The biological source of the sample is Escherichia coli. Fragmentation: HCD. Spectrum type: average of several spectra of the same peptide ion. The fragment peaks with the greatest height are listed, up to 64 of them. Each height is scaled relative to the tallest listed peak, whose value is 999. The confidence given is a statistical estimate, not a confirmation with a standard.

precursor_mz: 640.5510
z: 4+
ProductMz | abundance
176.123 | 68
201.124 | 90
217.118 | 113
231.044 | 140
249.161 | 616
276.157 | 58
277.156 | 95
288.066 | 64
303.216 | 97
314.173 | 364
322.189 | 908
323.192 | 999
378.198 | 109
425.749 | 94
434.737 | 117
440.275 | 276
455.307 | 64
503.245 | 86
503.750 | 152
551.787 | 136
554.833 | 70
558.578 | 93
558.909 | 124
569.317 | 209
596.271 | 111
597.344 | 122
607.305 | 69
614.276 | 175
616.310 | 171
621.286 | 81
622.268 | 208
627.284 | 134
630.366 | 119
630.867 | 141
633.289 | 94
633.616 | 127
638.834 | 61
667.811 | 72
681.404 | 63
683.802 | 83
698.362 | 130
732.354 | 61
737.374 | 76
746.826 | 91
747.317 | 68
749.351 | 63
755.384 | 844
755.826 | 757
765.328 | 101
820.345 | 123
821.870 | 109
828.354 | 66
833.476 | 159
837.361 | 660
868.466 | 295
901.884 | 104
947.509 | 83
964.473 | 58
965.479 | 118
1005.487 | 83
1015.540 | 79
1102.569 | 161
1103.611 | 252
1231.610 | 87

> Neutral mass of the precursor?
A neutral mass of 2558.175 Da follows from (m/z − 1.00728) × 4.

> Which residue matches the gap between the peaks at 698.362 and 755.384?
The spacing comes out at 57.022. That corresponds to glycine (G), residue mass 57.021.

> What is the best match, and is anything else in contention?
PSGTEDAYKIYCESFLGEEHRK
Reliability: 0.99

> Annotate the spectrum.
276.157 -> y4-H2O 2+; 303.216 -> y2; 378.198 -> y6 2+; 434.737 -> y7 2+; 440.275 -> y3; 551.787 -> y9 2+; 569.317 -> y4; 607.305 -> y10-H2O 2+; 616.310 -> y10 2+; 667.811 -> y11 2+; 698.362 -> y5; 737.374 -> y6-H2O; 749.351 -> y12 2+; 755.384 -> y6; 837.361 -> b15-H2O 2+; 868.466 -> y7; 1015.540 -> y8; 1102.569 -> y9; 1231.610 -> y10

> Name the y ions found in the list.
y2, y3, y4, y5, y6, y7, y8, y9, y10, y11 and y12.